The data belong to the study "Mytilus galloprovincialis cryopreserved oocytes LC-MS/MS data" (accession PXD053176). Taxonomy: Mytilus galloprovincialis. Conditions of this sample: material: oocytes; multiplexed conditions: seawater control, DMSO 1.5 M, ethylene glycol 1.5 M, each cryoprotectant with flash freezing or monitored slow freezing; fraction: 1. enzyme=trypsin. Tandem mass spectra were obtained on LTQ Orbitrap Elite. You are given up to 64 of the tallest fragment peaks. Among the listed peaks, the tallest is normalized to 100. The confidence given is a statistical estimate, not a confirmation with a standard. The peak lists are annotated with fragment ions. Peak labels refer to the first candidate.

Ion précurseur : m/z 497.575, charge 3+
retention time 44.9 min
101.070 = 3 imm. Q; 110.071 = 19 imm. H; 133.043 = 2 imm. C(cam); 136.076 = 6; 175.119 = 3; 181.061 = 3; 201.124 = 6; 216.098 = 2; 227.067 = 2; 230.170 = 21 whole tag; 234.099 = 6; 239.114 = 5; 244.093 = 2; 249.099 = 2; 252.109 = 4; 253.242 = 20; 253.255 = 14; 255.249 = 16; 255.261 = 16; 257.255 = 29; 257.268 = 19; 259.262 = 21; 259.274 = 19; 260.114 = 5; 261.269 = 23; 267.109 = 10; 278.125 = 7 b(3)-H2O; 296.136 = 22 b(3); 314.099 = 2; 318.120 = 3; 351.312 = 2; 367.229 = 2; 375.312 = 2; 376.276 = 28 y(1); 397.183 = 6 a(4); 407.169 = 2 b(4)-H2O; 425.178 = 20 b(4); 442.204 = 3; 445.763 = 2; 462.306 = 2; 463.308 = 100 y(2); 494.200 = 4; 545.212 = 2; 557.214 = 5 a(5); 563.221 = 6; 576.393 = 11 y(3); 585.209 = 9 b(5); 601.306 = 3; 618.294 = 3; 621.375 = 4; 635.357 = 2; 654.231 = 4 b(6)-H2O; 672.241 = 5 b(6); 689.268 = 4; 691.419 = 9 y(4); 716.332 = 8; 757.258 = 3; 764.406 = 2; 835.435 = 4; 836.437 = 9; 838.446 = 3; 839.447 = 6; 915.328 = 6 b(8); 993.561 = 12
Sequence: GTHEC[Carbamidomethyl]SQDISK[TMT6plex]
Confidence: high
Matched intensity: 46%
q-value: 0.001
Precursor neutral mass: 1489.703 Da
Order not shown by the fragments: G1-H3